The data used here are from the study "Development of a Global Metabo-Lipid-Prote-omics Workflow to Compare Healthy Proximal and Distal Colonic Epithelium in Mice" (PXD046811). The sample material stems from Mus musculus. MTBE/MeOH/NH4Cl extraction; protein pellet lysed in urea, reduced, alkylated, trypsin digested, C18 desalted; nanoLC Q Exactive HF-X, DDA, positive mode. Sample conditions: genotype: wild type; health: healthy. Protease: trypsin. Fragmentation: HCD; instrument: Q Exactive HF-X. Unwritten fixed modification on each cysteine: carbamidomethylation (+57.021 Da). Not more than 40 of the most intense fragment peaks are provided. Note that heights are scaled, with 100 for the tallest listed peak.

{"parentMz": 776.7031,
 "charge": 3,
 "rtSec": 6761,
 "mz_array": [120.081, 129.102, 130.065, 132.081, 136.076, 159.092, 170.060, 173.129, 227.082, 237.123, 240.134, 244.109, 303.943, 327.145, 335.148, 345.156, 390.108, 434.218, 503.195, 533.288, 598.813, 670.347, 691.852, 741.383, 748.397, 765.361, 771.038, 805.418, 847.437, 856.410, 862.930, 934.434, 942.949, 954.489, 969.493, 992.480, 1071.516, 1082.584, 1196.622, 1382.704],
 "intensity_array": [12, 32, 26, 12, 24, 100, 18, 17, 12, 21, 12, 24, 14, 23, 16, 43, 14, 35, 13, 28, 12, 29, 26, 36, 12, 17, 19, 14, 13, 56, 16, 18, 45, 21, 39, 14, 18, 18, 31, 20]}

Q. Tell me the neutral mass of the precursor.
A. 2327.087 Da [(m/z − 1.00728) × 3].

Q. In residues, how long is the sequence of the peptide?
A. The peptide is 19 residues long.

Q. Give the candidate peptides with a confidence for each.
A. WGTVCDNLWNLLDAHVVCR
Chance of being right: 99%

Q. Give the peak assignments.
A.
mz,ion
335.148,y2
434.218,y3
533.288,y4
670.347,y5
741.383,y6
856.410,y7
969.493,y8
1082.584,y9
1196.622,y10
598.813,y10²⁺
1382.704,y11
691.852,y11²⁺
748.397,y12²⁺
805.418,y13²⁺
862.930,y14²⁺
942.949,y15²⁺
992.480,y16²⁺
1071.516,y18²⁺
244.109,b2
345.156,b3
934.434,y15-NH3²⁺
327.145,b3-H2O
771.038,p-NH3³⁺
390.108,internal CDN
503.195,internal CDNL
159.092,Imm-W

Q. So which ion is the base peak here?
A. m/z 159.092 is Imm-W: the immonium ion of tryptophan.